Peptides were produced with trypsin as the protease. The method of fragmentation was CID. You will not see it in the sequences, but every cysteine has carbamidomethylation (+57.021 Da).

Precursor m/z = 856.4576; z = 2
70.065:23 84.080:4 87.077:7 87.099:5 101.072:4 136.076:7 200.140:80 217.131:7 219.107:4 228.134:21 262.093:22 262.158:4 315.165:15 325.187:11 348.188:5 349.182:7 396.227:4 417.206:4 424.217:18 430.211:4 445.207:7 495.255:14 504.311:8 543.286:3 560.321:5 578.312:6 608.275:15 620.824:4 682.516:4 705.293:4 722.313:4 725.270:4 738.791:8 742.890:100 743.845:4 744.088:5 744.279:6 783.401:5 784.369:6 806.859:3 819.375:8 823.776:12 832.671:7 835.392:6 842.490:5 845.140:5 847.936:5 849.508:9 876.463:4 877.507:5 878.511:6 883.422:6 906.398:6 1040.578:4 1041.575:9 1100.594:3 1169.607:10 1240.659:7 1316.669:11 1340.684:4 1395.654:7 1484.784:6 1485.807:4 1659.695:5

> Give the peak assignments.
y7	877.507
y8 +Y	1040.578
y9 +E	1169.607
y10 +A	1240.659
y10^2	620.824
y12 +PF	1484.784
y12^2	742.890
b2 +NI	228.134
b3 +P	325.187
b5 +FA	543.286
b7 +EY	835.392
b13^2	783.401
a2	200.140
parent-NH3^2	847.936
internal PFAE	445.207
imm P	70.065
imm K-NH3	84.080
imm Q	101.072
imm Y	136.076

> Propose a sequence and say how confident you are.
NIPFAEYPTYKQIK (prob. 99%)

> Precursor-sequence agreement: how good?
Error in ppm: +1.5 (calculated m/z 856.4563).

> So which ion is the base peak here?
m/z 742.890 is labelled y12^2, which refers to the last 12 residues (PFAEYPTYKQIK), charge 2+.

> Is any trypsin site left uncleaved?
No cut occurred after K11, so the count is 1.

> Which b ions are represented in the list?
b2, b3, b5, b7 and b13.